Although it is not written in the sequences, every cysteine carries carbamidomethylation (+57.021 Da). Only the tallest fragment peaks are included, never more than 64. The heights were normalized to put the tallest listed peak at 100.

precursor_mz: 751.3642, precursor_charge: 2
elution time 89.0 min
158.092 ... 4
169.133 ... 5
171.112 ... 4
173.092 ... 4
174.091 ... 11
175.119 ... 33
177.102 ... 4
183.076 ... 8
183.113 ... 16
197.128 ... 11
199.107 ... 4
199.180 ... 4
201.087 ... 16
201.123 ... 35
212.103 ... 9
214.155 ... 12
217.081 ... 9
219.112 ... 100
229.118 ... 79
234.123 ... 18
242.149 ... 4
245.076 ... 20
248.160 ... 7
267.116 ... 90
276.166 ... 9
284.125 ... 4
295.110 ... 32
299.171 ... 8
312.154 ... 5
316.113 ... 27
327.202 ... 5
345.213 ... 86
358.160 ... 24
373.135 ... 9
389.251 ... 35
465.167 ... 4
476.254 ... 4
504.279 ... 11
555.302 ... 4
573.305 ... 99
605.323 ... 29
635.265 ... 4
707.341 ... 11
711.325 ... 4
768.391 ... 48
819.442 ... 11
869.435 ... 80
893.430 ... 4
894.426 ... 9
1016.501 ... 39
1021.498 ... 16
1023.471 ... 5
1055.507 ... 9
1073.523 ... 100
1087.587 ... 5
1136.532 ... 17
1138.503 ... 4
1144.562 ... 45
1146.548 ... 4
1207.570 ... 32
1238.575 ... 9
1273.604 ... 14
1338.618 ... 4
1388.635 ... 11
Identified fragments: 175.119 -> y1, 276.166 -> y2, 389.251 -> y3, 504.279 -> y4, 605.323 -> y5, 768.391 -> y6, 869.435 -> y7, 1016.501 -> y8, 1073.523 -> y9, 1144.562 -> y10, 1273.604 -> y11, 1388.635 -> y12, 229.118 -> b2, 358.160 -> b3, 158.092 -> y1-NH3, 1055.507 -> y9-H2O, 201.123 -> a2, 173.092 -> internal-EA-CO, 183.076 -> internal-EA-H2O, 201.087 -> internal-EA, 217.081 -> internal-TD, 245.076 -> internal-DE, 316.113 -> internal-DEA, 373.135 -> internal-DEAG
Likeliest peptide: LDEAGFTYTDITR
Estimated confidence: firm
PTMs: none
Formula: C66H100N16O24
Theoretical neutral mass: 1500.7096 Da
Bonds covered: 12 of 12
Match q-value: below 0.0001
Protein: L-threonine dehydratase (ilvA, Q5LWG1)
Residues whose order the peaks leave open: none
Likely also present: YMADSDFVPMPTK (2+, m/z 751.33): 248.160 -> y2, 295.110 -> b2, 345.213 -> y3, 476.254 -> y4, 573.305 -> y5, 819.442 -> y7, 1021.498 -> y9, 1136.532 -> y10, 1207.570 -> y11

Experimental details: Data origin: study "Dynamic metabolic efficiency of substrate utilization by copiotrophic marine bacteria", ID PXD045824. Species in the dataset: Alteromonas macleodii and Ruegeria pomeroyi DSS-3. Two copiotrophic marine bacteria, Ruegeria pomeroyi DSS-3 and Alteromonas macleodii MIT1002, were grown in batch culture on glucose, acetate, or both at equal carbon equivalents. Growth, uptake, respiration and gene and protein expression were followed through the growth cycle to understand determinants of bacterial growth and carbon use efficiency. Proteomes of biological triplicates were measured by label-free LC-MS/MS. Conditions of this sample: strain: DSS-3; material: cells; medium: acetate. Digestion of the proteins employed trypsin. Data were collected on Orbitrap Fusion.